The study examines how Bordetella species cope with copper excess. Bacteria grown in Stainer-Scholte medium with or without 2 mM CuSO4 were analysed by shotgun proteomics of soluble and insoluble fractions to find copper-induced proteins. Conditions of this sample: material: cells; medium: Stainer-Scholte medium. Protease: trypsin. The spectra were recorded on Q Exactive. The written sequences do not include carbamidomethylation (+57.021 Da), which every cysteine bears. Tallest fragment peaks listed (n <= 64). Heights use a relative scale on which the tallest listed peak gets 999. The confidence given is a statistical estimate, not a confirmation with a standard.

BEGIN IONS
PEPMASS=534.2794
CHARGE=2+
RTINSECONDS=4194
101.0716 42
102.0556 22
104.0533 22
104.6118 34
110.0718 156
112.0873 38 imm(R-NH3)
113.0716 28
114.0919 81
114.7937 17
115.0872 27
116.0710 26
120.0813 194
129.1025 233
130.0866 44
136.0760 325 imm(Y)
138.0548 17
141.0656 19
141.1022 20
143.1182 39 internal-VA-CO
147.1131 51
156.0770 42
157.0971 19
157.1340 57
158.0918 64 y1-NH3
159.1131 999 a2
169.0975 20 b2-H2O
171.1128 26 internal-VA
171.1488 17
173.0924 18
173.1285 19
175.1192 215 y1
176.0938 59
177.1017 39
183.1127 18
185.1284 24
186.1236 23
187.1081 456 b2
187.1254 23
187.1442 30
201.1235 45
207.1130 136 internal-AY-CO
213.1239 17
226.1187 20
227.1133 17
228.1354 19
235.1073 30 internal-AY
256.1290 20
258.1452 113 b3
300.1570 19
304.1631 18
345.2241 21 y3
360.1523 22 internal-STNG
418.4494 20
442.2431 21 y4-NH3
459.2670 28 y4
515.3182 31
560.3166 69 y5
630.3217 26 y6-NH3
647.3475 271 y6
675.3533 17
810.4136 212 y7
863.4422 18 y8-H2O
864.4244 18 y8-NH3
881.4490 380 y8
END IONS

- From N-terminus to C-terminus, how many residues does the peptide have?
  A total of 10 residues.

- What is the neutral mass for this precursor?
  Mass (neutral) 1066.544 Da, computed as (m/z − 1.00728) × 2.

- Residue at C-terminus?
  That is arginine (R).

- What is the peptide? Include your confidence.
  SVAYSTNGLR [0.99]

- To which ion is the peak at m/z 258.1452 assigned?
  m/z 258.1452 represents b3, namely the first 3 residues (SVA), charge 1+.

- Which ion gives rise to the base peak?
  The peak at m/z 159.1131 is a2: the first 2 residues (SV), charge 1+, minus CO.

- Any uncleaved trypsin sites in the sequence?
  Zero missed sites.